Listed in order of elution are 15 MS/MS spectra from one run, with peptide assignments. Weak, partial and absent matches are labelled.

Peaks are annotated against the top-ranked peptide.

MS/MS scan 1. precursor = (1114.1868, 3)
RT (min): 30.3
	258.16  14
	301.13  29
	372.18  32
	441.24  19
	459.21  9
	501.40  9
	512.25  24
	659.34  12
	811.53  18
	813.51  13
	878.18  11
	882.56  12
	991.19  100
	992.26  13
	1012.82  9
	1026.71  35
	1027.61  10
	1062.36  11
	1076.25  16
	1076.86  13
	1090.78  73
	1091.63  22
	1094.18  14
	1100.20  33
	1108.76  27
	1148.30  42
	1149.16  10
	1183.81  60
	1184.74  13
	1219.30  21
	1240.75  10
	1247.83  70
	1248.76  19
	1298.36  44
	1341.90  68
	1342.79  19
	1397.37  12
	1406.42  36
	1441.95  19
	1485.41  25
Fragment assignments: 501.40 (y5) | 811.53 (y9) | 882.56 (y10 +A) | 1240.75 (y13 +KTE) | 878.18 (y18++) | 991.19 (y20++ +PE) | 1026.71 (y21++ +A) | 1062.36 (y22++ +A) | 1090.78 (y23++ +G) | 1148.30 (y24++ +D) | 1183.81 (y25++ +A) | 1219.30 (y26++ +A) | 1247.83 (y27++ +G) | 1298.36 (y28++ +T) | 1341.90 (y29++ +S) | 1406.42 (y30++ +E) | 1441.95 (y31++ +A) | 1485.41 (y32++ +S) | 1076.25 (y35+++ +GEA) | 301.13 (b3 +(+43.01)-AGE) | 372.18 (b4 +A) | 459.21 (b5 +S) | 659.34 (b7 +AE) | 1397.37 (y30-H2O++) | 441.24 (b5-H2O) | 512.25 (b6-H2O) | 813.51 (y17++ or y26+++)
Potential peptides:
1) (+43.01)-AGEASAESTGAADGAAPEEGEAKKTEAPAAAGPEAK [weak, 40%]
2) something unlisted [weak, 60%]

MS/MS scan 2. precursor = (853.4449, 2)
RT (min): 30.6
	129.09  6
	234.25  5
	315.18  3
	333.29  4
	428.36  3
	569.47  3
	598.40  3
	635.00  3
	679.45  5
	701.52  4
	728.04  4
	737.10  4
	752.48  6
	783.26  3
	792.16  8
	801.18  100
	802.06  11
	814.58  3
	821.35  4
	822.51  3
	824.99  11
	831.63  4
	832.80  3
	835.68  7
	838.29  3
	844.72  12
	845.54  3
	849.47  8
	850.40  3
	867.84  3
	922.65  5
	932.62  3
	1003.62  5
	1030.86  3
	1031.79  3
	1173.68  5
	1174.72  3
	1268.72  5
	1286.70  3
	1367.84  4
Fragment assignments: 234.25 (y2 +SK) | 333.29 (y3 +V) | 679.45 (y7) | 849.47 (y9 +GI) | 315.18 (b3 +KAD) | 428.36 (b4 +I) | 598.40 (b6 +GI) | 129.09 (y1-H2O) | 831.63 (y9-H2O) | 844.72 (prec-H2O++) | 850.40 (y9 isotope)
Potential peptides:
1) KADIGIAM(+57.02)GISGSDVSK [moderate, 75%]
2) something unlisted [very weak, 25%]

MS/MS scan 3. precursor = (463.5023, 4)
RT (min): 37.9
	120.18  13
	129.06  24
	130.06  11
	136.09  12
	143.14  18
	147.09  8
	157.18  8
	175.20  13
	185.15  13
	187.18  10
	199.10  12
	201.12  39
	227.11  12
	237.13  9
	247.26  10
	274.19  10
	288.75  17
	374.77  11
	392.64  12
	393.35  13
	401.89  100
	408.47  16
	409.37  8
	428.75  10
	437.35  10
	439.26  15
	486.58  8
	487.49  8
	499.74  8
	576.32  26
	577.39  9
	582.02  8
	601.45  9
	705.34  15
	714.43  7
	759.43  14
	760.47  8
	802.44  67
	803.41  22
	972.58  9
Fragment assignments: none made
Potential peptides: unassigned

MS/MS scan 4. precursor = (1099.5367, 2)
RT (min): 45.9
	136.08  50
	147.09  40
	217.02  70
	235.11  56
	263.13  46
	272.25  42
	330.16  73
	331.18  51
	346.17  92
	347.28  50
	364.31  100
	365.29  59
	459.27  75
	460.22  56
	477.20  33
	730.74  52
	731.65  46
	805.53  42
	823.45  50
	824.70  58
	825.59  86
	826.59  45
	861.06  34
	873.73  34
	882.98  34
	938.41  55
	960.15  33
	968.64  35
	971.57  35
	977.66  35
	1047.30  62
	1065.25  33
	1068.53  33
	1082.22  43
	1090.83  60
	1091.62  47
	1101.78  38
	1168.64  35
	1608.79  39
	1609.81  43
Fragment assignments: 147.09 (y1 +K) | 823.45 (y7) | 938.41 (y8 +N(+0.98)) | 1608.79 (y13) | 263.13 (b2 +YV) | 364.31 (b3 +T) | 477.20 (b4 +L) | 346.17 (b3-H2O) | 459.27 (b4-H2O) | 235.11 (a2) | 968.64 (b8 or y16++) | 1090.83 (prec-H2O++) | 1609.81 (y13 isotope)
Potential peptides:
1) YVTLIYTNYEN(+0.98)GKNDYVK [strong, 85%]
2) something unlisted [very weak, 15%]

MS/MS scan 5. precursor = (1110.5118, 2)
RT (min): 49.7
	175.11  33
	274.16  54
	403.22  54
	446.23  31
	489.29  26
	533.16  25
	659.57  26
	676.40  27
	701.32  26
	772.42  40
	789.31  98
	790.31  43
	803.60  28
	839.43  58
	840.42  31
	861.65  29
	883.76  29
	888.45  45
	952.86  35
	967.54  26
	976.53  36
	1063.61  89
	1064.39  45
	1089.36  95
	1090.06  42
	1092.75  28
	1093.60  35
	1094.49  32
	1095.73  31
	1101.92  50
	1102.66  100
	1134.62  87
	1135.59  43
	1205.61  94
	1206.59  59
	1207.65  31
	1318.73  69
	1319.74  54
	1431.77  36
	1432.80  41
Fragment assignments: 175.11 (y1 +R) | 274.16 (y2 +V) | 403.22 (y3 +E) | 676.40 (y6 +ASD) | 839.43 (y7 +Y) | 976.53 (y8 +H) | 1063.61 (y9 +S) | 1134.62 (y10 +A) | 1205.61 (y11 +A) | 1318.73 (y12 +L) | 1431.77 (y13 +L) | 446.23 (b4) | 533.16 (b5 +S) | 789.31 (b8 +GQA) | 701.32 (b7-NH3) | 772.42 (b8-NH3) | 1101.92 (prec-H2O++) | 790.31 (b8 isotope) | 840.42 (y7 isotope) | 1135.59 (y10 isotope) | 1206.59 (y11 isotope) | 1319.74 (y12 isotope)
Potential peptides:
1) (+43.01)-SADESGQALLAASHYASDEVR [moderate, 70%]
2) something unlisted [very weak, 30%]

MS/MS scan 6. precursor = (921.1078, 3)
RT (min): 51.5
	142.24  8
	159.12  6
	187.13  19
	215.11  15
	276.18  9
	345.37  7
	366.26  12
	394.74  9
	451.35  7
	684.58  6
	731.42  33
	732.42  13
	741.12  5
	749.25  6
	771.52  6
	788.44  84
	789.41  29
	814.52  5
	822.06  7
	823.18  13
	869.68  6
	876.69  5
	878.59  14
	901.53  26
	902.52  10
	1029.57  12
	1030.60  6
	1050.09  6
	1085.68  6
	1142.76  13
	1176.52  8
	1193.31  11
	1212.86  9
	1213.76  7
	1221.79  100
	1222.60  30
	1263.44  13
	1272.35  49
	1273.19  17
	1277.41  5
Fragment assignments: 345.37 (y3 +GIR) | 731.42 (y6 +PC(+57.02)E) | 366.26 (y6++) | 788.44 (y7 +G) | 394.74 (y7++) | 901.53 (y8 +I) | 451.35 (y8++) | 1029.57 (y9 +Q) | 1176.52 (y10 +F) | 215.11 (b2 +IT) | 1142.76 (b11) | 771.52 (y7-NH3) | 187.13 (a2 or b4++) | 159.12 (W immonium) | 732.42 (y6 isotope) | 789.41 (y7 isotope) | 902.52 (y8 isotope) | 1030.60 (y9 isotope)
Potential peptides:
1) ITGTNAEVM(+57.02)PAQWEFQIGPC(+57.02)EGIR [very weak, 20%]
2) ITGTNAEVMPAQWE(+57.02)FQIGPC(+57.02)EGIR [very weak, 10%]
3) something unlisted [moderate, 70%]
Same sequence; the site is what is uncertain.

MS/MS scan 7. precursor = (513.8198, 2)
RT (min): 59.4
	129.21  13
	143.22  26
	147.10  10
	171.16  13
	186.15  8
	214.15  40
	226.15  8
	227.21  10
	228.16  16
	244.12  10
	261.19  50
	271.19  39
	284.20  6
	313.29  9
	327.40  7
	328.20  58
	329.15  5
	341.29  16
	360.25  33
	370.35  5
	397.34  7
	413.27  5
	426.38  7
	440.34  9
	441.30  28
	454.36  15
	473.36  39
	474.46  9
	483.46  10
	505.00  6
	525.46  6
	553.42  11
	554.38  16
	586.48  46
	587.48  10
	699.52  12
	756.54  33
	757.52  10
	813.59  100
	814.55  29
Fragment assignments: 147.10 (y1 +K) | 261.19 (y2 +N) | 360.25 (y3 +V) | 473.36 (y4 +L) | 586.48 (y5 +I) | 699.52 (y6 +L) | 756.54 (y7 +G) | 813.59 (y8 +G) | 214.15 (b2 +(+43.01)-GL) | 271.19 (b3 +G) | 328.20 (b4 +G) | 441.30 (b5 +L) | 554.38 (b6 +I) | 129.21 (y1-H2O) | 244.12 (y2-NH3) | 186.15 (a2) | 413.27 (a5) | 505.00 (prec-H2O++) | 474.46 (y4 isotope) | 587.48 (y5 isotope) | 757.52 (y7 isotope) | 814.55 (y8 isotope)
Potential peptides:
1) (+43.01)-GLGGLILVNK [strong, 90%]

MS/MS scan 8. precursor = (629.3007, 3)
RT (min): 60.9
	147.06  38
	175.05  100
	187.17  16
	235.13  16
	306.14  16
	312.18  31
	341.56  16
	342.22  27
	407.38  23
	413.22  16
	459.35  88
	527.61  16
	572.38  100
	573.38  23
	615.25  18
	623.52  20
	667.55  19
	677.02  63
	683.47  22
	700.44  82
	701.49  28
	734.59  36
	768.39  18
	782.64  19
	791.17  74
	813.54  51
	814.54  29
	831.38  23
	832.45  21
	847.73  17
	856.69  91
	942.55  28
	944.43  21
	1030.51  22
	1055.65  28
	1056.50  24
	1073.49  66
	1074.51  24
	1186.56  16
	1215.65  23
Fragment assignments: 312.18 (y2 +HR) | 459.35 (y3 +F) | 572.38 (y4 +L) | 700.44 (y5 +Q) | 813.54 (y6 +L) | 942.55 (y7 +E) | 1055.65 (y8 +L) | 1215.65 (y9 +C(+57.02)) | 677.02 (y10++ +H) | 734.59 (y11++ +D) | 791.17 (y12++ +L) | 175.05 (b1 +(+43.01)-M) | 306.14 (b2 +M) | 831.38 (b6) | 944.43 (b7 +L) | 1073.49 (b8 +E) | 1186.56 (b9 +L) | 683.47 (y5-NH3) | 147.06 (a1) | 407.38 (y6++ or b6-H2O++) | 856.69 (y13++ or b13++) | 623.52 (prec-H2O+++) | 573.38 (y4 isotope) | 701.49 (y5 isotope) | 814.54 (y6 isotope) | 1056.50 (y8 isotope) | 1074.51 (b8 isotope)
Potential peptides:
1) (+43.01)-MMLDHC(+57.02)LELQLFHR [moderate, 65%]
2) something unlisted [very weak, 35%]

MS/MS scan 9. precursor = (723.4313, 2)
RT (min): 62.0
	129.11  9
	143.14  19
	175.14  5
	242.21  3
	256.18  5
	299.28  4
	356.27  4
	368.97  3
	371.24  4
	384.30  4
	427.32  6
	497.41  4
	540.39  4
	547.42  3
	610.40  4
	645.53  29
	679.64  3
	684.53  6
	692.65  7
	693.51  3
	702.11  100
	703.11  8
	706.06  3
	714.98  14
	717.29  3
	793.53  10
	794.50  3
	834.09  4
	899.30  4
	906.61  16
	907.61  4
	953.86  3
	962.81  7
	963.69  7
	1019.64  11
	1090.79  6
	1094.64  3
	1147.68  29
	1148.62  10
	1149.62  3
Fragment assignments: 175.14 (y1 +R) | 793.53 (y7) | 906.61 (y8 +L) | 1019.64 (y9 +I) | 1090.79 (y10 +A) | 1147.68 (y11 +G) | 299.28 (b2 +(+57.02)-LK) | 356.27 (b3 +G) | 427.32 (b4 +A) | 540.39 (b5 +I) | 143.14 (a1) | 794.50 (y7 isotope) | 907.61 (y8 isotope) | 1148.62 (y11 isotope)
Potential peptides:
1) (+57.02)-LKGAILTTMLATR [moderate, 70%]
2) something unlisted [very weak, 30%]

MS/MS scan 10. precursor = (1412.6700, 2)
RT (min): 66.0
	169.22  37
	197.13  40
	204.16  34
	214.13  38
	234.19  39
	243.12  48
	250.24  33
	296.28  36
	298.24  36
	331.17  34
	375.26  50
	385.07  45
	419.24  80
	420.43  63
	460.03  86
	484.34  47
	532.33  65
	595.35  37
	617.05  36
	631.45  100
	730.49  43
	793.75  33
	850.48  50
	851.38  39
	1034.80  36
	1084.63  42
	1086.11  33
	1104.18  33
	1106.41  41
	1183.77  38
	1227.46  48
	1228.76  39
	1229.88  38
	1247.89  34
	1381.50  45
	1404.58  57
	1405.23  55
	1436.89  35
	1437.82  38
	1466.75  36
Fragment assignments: 419.24 (y4) | 532.33 (y5 +I) | 631.45 (y6 +V) | 730.49 (y7 +V) | 1084.63 (y11) | 1381.50 (y13 +C(+57.02)H) | 1247.89 (y22++) | 331.17 (b3 +(+43.01)-STV) | 460.03 (b4 +E) | 850.48 (b7 +YNI) | 214.13 (b2-H2O) | 204.16 (y2 or a2)
Potential peptides:
1) (+43.01)-STVEYNIFEGMEC(+57.02)HGSPLVVISQGK [very weak, 35%]
2) something unlisted [moderate, 65%]

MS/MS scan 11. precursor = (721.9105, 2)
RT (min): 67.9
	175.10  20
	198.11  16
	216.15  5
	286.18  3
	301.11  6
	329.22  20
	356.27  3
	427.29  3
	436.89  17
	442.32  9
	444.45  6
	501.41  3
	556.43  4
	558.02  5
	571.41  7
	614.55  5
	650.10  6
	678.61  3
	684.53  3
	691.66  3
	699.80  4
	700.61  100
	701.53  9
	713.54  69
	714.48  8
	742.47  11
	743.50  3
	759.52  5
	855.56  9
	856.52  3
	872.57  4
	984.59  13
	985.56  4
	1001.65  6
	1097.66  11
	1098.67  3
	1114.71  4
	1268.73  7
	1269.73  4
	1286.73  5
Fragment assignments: 175.10 (y1 +R) | 444.45 (y3 +LR) | 759.52 (y5 +WE) | 872.57 (y6 +L) | 436.89 (y6++) | 1001.65 (y7 +E) | 501.41 (y7++) | 1114.71 (y8 +L) | 558.02 (y8++) | 614.55 (y9++ +L) | 650.10 (y10++ +A) | 216.15 (b2 +(+43.01)-TA) | 329.22 (b3 +L) | 442.32 (b4 +L) | 571.41 (b5 +E) | 684.53 (b6 +L) | 1268.73 (b10) | 427.29 (y3-NH3) | 556.43 (y4-NH3) | 742.47 (y5-NH3) | 855.56 (y6-NH3) | 984.59 (y7-NH3) | 1097.66 (y8-NH3) | 198.11 (b2-H2O) | 301.11 (a3) | 743.50 (y5-NH3 isotope) | 856.52 (y6-NH3 isotope) | 985.56 (y7-NH3 isotope) | 1098.67 (y8-NH3 isotope) | 1269.73 (b10 isotope)
Potential peptides:
1) (+43.01)-TALLELWELRR [strong, 90%]

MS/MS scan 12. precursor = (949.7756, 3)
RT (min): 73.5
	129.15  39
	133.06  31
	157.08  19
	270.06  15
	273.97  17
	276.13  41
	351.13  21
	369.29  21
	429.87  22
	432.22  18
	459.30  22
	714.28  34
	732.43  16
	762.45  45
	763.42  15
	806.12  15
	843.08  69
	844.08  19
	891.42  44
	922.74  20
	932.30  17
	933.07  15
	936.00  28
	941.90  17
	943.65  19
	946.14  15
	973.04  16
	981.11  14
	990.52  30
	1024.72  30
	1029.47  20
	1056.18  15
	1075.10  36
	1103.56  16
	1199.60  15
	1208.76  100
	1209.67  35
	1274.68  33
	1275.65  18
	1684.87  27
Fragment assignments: 459.30 (y3 +FHR) | 762.45 (y6 +GMD) | 891.42 (y7 +E) | 990.52 (y8 +V) | 1103.56 (y9 +L) | 1274.68 (y11 +GN) | 1684.87 (y15) | 843.08 (y15++) | 981.11 (y17++ +FE) | 1024.72 (y18++ +S) | 1075.10 (y19++ +T) | 1208.76 (y22++ +PGL) | 806.12 (y22+++) | 432.22 (b3 +(+43.01)-IC(+57.02)D) | 129.15 (a1) | 157.08 (b1 or y1-H2O) | 1199.60 (y10-H2O or y22-H2O++) | 763.42 (y6 isotope) | 1275.65 (y11 isotope)
Potential peptides:
1) (+43.01)-IC(+57.02)DPGLTSFEPEALGNLVEGMDFHR [moderate, 75%]
2) something unlisted [very weak, 25%]

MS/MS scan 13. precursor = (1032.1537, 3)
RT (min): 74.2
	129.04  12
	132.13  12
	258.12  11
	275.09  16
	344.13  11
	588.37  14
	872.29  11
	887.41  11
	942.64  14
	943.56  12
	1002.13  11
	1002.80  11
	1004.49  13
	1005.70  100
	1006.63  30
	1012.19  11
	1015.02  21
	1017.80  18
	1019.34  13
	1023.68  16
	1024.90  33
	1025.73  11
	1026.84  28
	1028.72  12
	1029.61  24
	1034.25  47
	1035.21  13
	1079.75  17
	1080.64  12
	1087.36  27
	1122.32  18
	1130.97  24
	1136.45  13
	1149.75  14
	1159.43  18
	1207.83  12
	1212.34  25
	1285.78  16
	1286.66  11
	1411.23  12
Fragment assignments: 942.64 (y8) | 1079.75 (y9 +H) | 1207.83 (y10 +Q) | 872.29 (y14++) | 1005.70 (y17++ +PAV) | 1087.36 (y18++ +Y) | 1130.97 (y19++ +S) | 1212.34 (y20++ +Y) | 1285.78 (y21++ +F) | 275.09 (b2 +(+57.02)-GC(+57.02)) | 344.13 (b3-H2O) | 1080.64 (y9 isotope)
Potential peptides:
1) (+57.02)-GC(+57.02)SYFYSYPAVC(+57.02)DFLQHNNLLSILR [very weak, 35%]
2) something unlisted [moderate, 65%]

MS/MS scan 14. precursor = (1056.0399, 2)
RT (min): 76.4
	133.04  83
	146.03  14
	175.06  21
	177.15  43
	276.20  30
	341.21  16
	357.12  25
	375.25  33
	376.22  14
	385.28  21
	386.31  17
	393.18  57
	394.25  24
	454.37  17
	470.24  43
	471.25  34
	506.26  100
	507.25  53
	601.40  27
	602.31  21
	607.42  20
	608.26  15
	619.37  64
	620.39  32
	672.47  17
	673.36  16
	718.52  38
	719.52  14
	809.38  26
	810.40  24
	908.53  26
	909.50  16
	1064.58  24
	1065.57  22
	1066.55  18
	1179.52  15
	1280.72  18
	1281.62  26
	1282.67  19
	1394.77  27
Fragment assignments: 175.06 (y1 +R) | 276.20 (y2 +T) | 607.42 (y5 +MAE) | 809.38 (y7 +SD) | 908.53 (y8 +V) | 1064.58 (y10 +GV) | 1179.52 (y11 +D) | 1280.72 (y12 +T) | 393.18 (b3 +(+43.01)-YSV) | 506.26 (b4 +L) | 619.37 (b5 +L) | 718.52 (b6 +V) | 375.25 (b3-H2O) | 601.40 (b5-H2O) | 620.39 (b5 isotope) | 719.52 (b6 isotope) | 909.50 (y8 isotope)
Potential peptides:
1) (+43.01)-YSVLLVLTDGVVSDMAETR [strong, 90%]

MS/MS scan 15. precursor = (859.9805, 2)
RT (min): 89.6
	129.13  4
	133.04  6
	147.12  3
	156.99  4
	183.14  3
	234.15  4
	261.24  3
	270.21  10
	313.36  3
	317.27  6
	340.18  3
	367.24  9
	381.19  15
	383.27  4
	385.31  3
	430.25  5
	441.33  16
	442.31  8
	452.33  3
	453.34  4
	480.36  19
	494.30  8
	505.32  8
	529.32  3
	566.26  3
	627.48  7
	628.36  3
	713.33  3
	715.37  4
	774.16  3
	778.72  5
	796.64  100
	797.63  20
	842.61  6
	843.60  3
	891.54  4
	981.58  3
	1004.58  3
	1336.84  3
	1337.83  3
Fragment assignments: 147.12 (y1 +K) | 891.54 (y8) | 1004.58 (y9 +L) | 1336.84 (y12 +ANF) | 156.99 (b1 +(+43.01)-I) | 270.21 (b2 +L) | 383.27 (b3 +L) | 715.37 (b6 +ANF) | 261.24 (y2-NH3) | 1337.83 (y12 isotope)
Potential peptides:
1) (+43.01)-ILLANFLAQTEALMK [weak, 40%]
2) something unlisted [weak, 60%]

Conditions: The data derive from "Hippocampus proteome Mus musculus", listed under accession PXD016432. Source organism: Mus musculus. The enzyme used for digestion was trypsin. Instrument = Orbitrap Fusion ETD; fragmentation = HCD. MS2 resolution: low (0.5 m/z tolerance).